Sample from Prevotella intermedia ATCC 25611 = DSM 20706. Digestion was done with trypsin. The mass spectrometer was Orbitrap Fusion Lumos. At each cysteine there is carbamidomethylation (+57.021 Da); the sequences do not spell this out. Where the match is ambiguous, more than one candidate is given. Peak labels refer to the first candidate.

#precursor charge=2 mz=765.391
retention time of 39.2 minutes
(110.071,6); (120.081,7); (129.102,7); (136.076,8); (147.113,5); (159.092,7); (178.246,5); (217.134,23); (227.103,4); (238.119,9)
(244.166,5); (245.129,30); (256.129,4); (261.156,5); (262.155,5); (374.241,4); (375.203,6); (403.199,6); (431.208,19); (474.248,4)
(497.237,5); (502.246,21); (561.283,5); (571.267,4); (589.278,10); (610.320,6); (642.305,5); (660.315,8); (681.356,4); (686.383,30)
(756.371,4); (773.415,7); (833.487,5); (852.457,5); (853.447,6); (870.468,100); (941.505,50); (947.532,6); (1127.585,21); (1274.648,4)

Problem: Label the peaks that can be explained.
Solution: 120.08 immonium F, 129.10 y1-H2O, 147.11 y1, 159.09 immonium W, 217.13 PF-CO internal, 238.12 b3-H2O, 245.13 PF internal, 256.13 b3, 261.16 y2, 374.24 y3, 375.20 a4, 403.20 b4, 431.21 PFW internal, 497.24 PSPSQ internal, 502.25 PFWA internal, 561.28 a5, 571.27 b5-H2O, 589.28 b5, 610.32 PSPSQL internal, 642.31 b6-H2O, 660.32 b6, 686.38 y6, 773.42 y7, 852.46 y8-H2O, 853.45 y8-NH3, 870.47 y8, 941.51 y9, 1127.59 y10, 1274.65 y11

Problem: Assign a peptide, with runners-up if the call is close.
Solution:
#1 ASPFWAPSPSQLNK (almost certain)

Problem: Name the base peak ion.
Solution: That's y8 at m/z 870.468, in other words the last 8 residues (PSPSQLNK), charge 1+.

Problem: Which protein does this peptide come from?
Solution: Uncharacterized protein (CLI71_01770, A0A2A6EIA8), residues 216 to 229 (not unique: other genes encoding it, 8).